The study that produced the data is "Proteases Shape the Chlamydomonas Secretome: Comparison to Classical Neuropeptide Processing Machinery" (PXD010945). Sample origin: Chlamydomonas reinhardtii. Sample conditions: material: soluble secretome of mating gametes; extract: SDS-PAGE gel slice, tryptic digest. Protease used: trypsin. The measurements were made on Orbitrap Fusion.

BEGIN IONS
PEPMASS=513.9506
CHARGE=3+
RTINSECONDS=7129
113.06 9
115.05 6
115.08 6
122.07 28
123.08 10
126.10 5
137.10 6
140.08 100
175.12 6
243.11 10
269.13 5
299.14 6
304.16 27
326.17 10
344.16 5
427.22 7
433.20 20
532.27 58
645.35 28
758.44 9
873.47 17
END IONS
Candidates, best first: {"GGQLTPIDLIVEER": "99%"}
Elemental formula: C67H114N18O23
Theoretical neutral mass: 1538.8304 Da
Mass error: -0.3 ppm
Intensity explained: 52%
Bond coverage: 9 of 13
Protein: Branched-chain-amino-acid aminotransferase (CHLRE_05g245900v5, A0A2K3DS60)
Location: 215-228
Organism: Chlamydomonas reinhardtii
Neutral mass: 1538.830 Da
Order not fixed by the main ion series: L4-I7
Assignments:
y4 532.27
y5 645.35
y2 304.16
y3 433.20
y7 873.47
b3 243.11
internal PID 326.17
y6 758.44
internal TPID 427.22
b2 115.05
y1 175.12